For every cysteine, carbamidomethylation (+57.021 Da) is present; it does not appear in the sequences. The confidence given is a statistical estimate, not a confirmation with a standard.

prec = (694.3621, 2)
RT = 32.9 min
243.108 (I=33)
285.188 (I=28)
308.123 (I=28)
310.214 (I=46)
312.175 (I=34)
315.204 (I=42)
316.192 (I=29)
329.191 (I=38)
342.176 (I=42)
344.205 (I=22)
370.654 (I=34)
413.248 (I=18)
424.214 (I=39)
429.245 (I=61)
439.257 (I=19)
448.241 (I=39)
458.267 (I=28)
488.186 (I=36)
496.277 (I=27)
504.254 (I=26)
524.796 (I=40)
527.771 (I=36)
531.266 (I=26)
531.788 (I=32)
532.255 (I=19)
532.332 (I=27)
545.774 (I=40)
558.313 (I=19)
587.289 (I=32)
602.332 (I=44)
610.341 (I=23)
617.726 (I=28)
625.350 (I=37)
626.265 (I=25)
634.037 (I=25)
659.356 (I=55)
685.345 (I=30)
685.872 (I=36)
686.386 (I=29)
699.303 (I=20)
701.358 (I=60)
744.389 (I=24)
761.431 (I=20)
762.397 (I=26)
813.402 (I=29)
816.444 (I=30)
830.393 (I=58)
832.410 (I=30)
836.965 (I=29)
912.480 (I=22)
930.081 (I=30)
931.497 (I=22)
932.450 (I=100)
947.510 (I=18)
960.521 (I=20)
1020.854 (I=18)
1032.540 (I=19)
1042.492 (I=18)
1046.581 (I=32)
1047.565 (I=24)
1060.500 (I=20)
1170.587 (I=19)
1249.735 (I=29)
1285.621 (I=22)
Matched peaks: y3+ +GPR = 329.191, y7+ = 701.358, y8+ +E = 830.393, y10+ +ET = 1060.500, y11++ +L = 587.289, b5+ = 558.313, b7+ +EG = 744.389, y7-H2O++ = 342.176, y10-H2O+ = 1042.492, b3-H2O+ = 310.214, b4-H2O+ = 439.257, precursor-H2O++ = 685.345
Possible peptides:
  LTLETEGLSDGPR (confidence 90%)
PTMs: none; Formula: C58H98N16O23; Theoretical neutral mass: 1386.6991 Da; Precursor mass error: +7.6 ppm; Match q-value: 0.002; From protein: AraC-family transcriptional regulator (CCNA_00673, A0A0H3C7J2); Location: 106-118; Protein's organism: Caulobacter vibrioides; Precursor neutral mass: 1386.710 Da; Residues whose order the peaks leave open: L1-T2, E4-T5, L8-D10, G11-R13

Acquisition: This one is from Caulobacter vibrioides NA1000. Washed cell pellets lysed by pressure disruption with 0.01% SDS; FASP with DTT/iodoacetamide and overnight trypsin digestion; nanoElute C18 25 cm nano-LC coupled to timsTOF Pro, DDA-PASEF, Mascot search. Recorded for this sample: strain: NA1000; material: whole cells. The protease used was trypsin. Mass spectrometer used: timsTOF Pro.